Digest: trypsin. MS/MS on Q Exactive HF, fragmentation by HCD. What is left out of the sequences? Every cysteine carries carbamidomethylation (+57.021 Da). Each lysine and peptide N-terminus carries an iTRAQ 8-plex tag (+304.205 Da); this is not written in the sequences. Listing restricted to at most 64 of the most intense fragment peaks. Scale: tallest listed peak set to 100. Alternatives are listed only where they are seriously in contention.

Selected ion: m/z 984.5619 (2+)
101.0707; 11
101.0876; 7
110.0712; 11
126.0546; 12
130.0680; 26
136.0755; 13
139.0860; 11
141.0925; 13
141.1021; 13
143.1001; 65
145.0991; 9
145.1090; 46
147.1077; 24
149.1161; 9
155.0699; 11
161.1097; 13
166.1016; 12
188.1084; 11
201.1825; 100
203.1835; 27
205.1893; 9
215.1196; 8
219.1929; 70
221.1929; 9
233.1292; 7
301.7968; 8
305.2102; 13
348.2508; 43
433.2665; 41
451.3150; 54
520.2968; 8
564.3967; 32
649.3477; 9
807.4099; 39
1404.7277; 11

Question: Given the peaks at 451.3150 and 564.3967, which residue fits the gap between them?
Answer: The gap comes to 113.0817. The residue that fits is leucine or isoleucine (L/I), residue mass 113.0841.

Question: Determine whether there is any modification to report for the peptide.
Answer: No, none to report.

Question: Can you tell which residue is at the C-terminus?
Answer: Lysine, K.

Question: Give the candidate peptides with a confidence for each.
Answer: QSESAIQGLADIK, 0.99

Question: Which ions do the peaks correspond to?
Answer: y1 (451.3150), y2 (564.3967), b1 (433.2665), b2 (520.2968), b3 (649.3477), b5 (807.4099), b11 (1404.7277), imm(Q) (101.0707), whole tag (305.2102)

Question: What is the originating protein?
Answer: Ejaculatory bulb-specific protein 1 (Ebp, Q9U6L5), residues 28 to 40.

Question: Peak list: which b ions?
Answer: b1, b2, b3, b5 and b11.